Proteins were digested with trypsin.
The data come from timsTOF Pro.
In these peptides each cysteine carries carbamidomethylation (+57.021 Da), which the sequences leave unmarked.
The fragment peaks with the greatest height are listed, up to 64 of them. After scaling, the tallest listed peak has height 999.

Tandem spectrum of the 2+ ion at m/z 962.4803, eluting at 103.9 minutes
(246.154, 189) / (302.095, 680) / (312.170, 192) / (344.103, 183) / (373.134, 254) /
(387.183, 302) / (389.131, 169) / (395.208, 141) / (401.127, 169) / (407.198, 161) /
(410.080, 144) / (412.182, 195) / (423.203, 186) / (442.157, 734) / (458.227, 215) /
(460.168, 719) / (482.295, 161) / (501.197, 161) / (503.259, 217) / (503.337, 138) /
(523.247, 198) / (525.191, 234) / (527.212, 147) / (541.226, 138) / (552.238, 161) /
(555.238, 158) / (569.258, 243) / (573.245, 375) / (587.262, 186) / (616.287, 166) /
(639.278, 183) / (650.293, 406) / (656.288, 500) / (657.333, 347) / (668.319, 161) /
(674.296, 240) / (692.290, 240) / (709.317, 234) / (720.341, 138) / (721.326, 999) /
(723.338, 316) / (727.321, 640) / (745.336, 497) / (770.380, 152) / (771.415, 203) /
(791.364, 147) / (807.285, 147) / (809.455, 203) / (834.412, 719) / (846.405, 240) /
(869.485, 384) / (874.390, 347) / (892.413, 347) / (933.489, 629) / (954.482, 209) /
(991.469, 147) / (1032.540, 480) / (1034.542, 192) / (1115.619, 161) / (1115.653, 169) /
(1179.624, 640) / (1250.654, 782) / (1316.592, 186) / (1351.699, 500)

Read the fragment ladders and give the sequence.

The precursor is at m/z 962.4803, its charge is 2+, and its neutral mass is 1922.946 Da.

From a start of water plus a proton (19.018), the y ions read from the C-terminal end:
y2 246.154: +227.136 = perhaps A + R, or L/I + N, or Q + V (order unknown)
y4 503.259: +257.105 = perhaps A + W, or E + Q (order unknown)
y5 650.293: +147.034 = M(+15.99)
y6 721.326: +71.033 = A
y7 834.412: +113.086 = L/I
y8 933.489: +99.077 = V
y9 1032.540: +99.051 = V
y10 1179.624: +147.084 = F
y11 1250.654: +71.030 = A
y12 1351.699: +101.045 = T
From the last y ion to the whole peptide (MH+): 572.25 = a gap, left open

For the b series, read from the N-terminus and start from a proton (1.007):
b(n) 302.095: +301.088 = perhaps D + W (order unknown)
b(n) 373.134: +71.039 = A
b(n) 460.168: +87.034 = S
b(n) 573.245: +113.077 = L/I
b(n) 674.296: +101.051 = T
b(n) 745.336: +71.040 = A
b(n) 892.413: +147.077 = F
b(n) 991.469: +99.056 = V

Together the steps give <gap 301.088>ASLTAFVVLAM[+15.9949]<gap 257.105><gap 227.136>, with each open stretch written as its mass. Read L as L or I.

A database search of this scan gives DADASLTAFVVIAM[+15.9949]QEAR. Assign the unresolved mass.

- DAD: calculated 301.091, observed 301.088
- QE: calculated 257.101, observed 257.105
- AR: calculated 227.138, observed 227.136
Whole peptide: calculated 1922.941 Da, measured 1922.946.

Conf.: 99%
Ion assignments:
* 246.154 = y2+ +AR
* 503.259 = y4+ +QE
* 650.293 = y5+ +M[+15.9949]
* 721.326 = y6+ +A
* 834.412 = y7+ +I
* 933.489 = y8+ +V
* 1032.540 = y9+ +V
* 1179.624 = y10+ +F
* 1250.654 = y11+ +A
* 1351.699 = y12+ +T
* 302.095 = b3+ +DAD
* 373.134 = b4+ +A
* 460.168 = b5+ +S
* 573.245 = b6+ +L
* 674.296 = b7+ +T
* 745.336 = b8+ +A
* 892.413 = b9+ +F
* 991.469 = b10+ +V
* 657.333 = y6-CH4SO+
* 869.485 = y8-CH4SO+
* 1115.619 = y10-CH4SO+
* 442.157 = b5-H2O+
* 555.238 = b6-H2O+
* 656.288 = b7-H2O+
* 727.321 = b8-H2O+
* 874.390 = b9-H2O+